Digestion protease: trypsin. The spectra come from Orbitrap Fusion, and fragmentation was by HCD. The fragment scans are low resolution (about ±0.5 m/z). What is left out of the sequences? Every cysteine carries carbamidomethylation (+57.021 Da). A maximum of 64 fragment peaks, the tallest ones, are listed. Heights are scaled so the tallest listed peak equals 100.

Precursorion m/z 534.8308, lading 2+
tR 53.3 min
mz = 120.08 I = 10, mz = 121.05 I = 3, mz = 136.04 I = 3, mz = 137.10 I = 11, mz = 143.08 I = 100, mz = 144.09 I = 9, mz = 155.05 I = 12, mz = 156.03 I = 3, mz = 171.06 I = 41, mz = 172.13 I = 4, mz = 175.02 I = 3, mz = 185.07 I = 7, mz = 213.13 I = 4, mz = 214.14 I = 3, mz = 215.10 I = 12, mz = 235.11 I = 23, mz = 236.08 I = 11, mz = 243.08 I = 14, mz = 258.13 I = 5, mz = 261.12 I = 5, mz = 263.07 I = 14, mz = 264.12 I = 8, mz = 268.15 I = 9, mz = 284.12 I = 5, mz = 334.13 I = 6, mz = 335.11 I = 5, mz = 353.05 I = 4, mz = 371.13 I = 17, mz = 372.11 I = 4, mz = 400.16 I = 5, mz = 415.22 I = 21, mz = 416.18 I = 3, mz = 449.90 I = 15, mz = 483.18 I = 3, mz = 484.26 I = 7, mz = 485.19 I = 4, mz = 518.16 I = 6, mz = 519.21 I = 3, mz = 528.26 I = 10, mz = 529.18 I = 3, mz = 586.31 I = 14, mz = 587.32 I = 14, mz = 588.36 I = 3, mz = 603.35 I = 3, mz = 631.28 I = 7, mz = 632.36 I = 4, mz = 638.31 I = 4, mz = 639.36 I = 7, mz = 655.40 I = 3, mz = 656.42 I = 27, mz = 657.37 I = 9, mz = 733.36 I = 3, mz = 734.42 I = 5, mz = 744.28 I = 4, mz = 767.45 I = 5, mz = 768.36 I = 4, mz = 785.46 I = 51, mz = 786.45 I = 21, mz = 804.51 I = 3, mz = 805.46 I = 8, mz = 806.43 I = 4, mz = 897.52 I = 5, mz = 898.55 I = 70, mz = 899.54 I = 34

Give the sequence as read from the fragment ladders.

The uncharged mass of the precursor at m/z 534.8308 (2+) is 1067.647 Da.

y series from the C-terminal end, starting value H2O + H+ (19.018):
y ion 155.05: +136.03 = an unresolved gap
y ion 268.15: +113.10 = L/I
y ion 415.22: +147.07 = F
y ion 528.26: +113.04 = L/I
y ion 656.42: +128.16 = K/Q
y ion 785.46: +129.04 = E
y ion 898.55: +113.09 = L/I
Final y -> MH+: 170.10 = maybe A + V, or G + L/I; order not shown

We read the b series from the N-terminus, starting from a proton (1.007):
b2 171.06: +170.05 = maybe A + V, or G + L/I; order not shown
b3 284.12: +113.06 = L/I

So far the sequence reads [170.05 Da]LE(K/Q)LFL[136.03 Da], with masses in place of the unread parts. L is written for L/I.

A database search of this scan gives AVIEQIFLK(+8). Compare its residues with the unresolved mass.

170.05 = AV (calculated 170.106)
136.03 = K(+8) (calculated 136.109)
Total: 1067.647 Da calculated, 1067.647 Da from the precursor.

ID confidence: 0.99
Fragment matches: {"155.05": "y1", "268.15": "y2", "415.22": "y3", "528.26": "y4", "656.42": "y5", "785.46": "y6", "898.55": "y7", "449.90": "y7^2+", "171.06": "b2", "284.12": "b3", "137.10": "y1-18", "639.36": "y5-17", "767.45": "y6-18", "897.52": "b8-17", "143.08": "a2", "120.08": "imm F", "416.18": "y3 isotope", "529.18": "y4 isotope", "657.37": "y5 isotope", "786.45": "y6 isotope", "899.54": "y7 isotope"}